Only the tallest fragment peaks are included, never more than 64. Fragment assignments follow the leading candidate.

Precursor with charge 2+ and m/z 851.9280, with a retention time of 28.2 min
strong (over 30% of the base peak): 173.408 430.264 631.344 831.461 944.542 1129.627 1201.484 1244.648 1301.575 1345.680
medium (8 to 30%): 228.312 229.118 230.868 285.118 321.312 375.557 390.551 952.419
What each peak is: y4 430.264, y6 +NS 631.344, y8 +SL 831.461, y9 +L 944.542, y11 +GQ 1129.627, y12 +D 1244.648, y13 +T 1345.680, b2 +VE 229.118
Interpretation: VEETDGQLSLNSPVSK - very strong
PTMs: none
Monoisotopic mass: 1701.8421 Da
Mass error: -0.4 ppm
Share of listed intensity explained: 57%
Cleavages seen: 8 of 15
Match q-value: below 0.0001
Protein match: Aspartate--tRNA(Asp/Asn) ligase (aspS, A0A0D8FR63)
Residues: 356-371
Organism: Ferrimicrobium acidiphilum

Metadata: Species of origin: Ferrimicrobium acidiphilum DSM 19497. Sample details: strain: DSM 19497; material: cells. Proteolysis was carried out with trypsin. Instrument: Orbitrap Fusion; fragmentation: HCD.